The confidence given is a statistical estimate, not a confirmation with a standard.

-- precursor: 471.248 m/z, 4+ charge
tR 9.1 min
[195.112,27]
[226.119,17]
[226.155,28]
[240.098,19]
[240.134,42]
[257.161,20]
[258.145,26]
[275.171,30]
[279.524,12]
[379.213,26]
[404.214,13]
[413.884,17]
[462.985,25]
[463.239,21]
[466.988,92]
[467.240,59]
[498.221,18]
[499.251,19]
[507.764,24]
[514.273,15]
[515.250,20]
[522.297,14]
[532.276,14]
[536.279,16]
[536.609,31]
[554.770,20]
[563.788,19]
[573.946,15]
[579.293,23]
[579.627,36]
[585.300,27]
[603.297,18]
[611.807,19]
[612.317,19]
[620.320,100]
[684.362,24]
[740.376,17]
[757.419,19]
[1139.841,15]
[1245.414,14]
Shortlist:
1) KEEQKPQEQPKQEQK - very strong, 99%
Calculated monoisotopic mass: 1880.9592 Da | Intensity explained: 76% | Bond coverage: 12 of 14 | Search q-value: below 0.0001 | Protein match: Cytochrome c552 (cycB1, O66981) | Position in protein: 45-59 | Organism: Aquifex aeolicus | Order not fixed by the main ion series: E3-Q4, P6-Q7
Labelled peaks: 226.119 is internal PQ, 226.155 is internal KP, 240.134 is b2-H2O, 257.161 is y2-H2O, 258.145 is b2, 275.171 is y2, 379.213 is y6(2+), 404.214 is y3, 413.884 is y10(3+), 466.988 is prec-NH3(4+), 467.240 is prec-NH3(4+) iso1, 498.221 is b4-NH3, 499.251 is b8(2+), 507.764 is y8(2+), 515.250 is b4, 532.276 is y4, 536.609 is b13(3+), 554.770 is b9-NH3(2+), 579.293 is b14(3+), 579.627 is b14(3+) iso1, 585.300 is y14(3+), 603.297 is b10-NH3(2+), 611.807 is b10(2+), 620.320 is y10(2+), 684.362 is y11(2+), 757.419 is y6

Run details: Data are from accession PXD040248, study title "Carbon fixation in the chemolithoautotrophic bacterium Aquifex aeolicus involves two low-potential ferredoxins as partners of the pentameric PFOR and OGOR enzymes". The material is from Aquifex aeolicus. The sample: strain: VF5; material: cells; medium: SME mineral medium with H2/CO2 and thiosulfate; time: late exponential phase; extract: soluble fraction. The enzyme used for digestion was trypsin. Fragmentation: HCD; instrument: Q Exactive.